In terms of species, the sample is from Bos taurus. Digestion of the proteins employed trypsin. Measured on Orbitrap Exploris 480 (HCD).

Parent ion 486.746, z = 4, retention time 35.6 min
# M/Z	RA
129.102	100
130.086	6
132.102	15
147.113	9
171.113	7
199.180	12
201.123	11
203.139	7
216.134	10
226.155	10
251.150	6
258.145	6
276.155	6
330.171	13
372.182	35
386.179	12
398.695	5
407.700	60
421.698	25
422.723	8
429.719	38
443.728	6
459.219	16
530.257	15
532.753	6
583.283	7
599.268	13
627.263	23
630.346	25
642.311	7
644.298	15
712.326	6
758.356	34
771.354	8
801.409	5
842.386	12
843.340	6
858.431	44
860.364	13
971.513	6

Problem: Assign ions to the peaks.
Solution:
y1 +K: 147.113
y2 +E: 276.155
y5 +PKE: 630.346
y7 +GN: 801.409
y8 +G: 858.431
y8++: 429.719
y9 +I: 971.513
b5: 459.219
b6 +A: 530.257
b7 +N: 644.298
y1-H2O: 129.102
y1-NH3: 130.086
y2-H2O: 258.145
b9-NH3: 843.340

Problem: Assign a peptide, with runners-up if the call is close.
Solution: {"KGASDANTDLIGGNPKEEK": 0.99}

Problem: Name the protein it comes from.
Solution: Monocarboxylate transporter 1 (SLC16A1, Q3MHW6), residues 224 to 242.

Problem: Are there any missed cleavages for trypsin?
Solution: The peptide has 2, after K1 and K16.

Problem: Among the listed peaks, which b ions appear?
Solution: b5, b6 and b7.